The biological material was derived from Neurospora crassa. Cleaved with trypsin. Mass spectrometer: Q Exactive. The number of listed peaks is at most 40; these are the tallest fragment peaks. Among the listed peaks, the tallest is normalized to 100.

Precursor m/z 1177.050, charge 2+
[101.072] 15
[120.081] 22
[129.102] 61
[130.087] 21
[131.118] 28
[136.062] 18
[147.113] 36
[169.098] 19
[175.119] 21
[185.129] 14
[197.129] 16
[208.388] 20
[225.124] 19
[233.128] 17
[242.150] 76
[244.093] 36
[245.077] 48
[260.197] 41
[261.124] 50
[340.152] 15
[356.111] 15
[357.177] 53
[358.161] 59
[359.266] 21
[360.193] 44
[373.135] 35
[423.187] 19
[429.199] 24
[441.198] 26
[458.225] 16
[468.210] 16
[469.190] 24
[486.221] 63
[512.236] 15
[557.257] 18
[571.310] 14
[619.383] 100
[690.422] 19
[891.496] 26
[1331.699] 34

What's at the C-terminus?
The residue is lysine (K).

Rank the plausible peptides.
LQDEIAANS[Phospho]PDLDSNAPYVLK
P(correct): 98%
Could also be: none in contention

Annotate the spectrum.
y5 = 619.383; b2 = 242.150; b4 = 486.221; y1-18 = 129.102; internal DEI = 358.161; b3 = 357.177; internal PY = 261.124; internal DE = 245.077; internal PYV = 360.193; y2 = 260.197; y1 = 147.113; internal QD = 244.093; internal QDE = 373.135; y12 = 1331.699; y8 = 891.496; internal PDLD = 441.198; b4-17 = 469.190; internal DEIA = 429.199; y3 = 359.266; y1-17 = 130.087; b2-17 = 225.124; y6 = 690.422; internal AP = 169.098; internal PY-28 = 233.128; a4 = 458.225; b4-18 = 468.210; immonium Q = 101.072; b3-17 = 340.152; internal IA = 185.129

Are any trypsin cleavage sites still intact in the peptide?
It has none.

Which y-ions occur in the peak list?
y1, y2, y3, y5, y6, y8 and y12.

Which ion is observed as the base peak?
The peak at m/z 619.383 belongs to y5, i.e. the last 5 residues (PYVLK), charge 1+.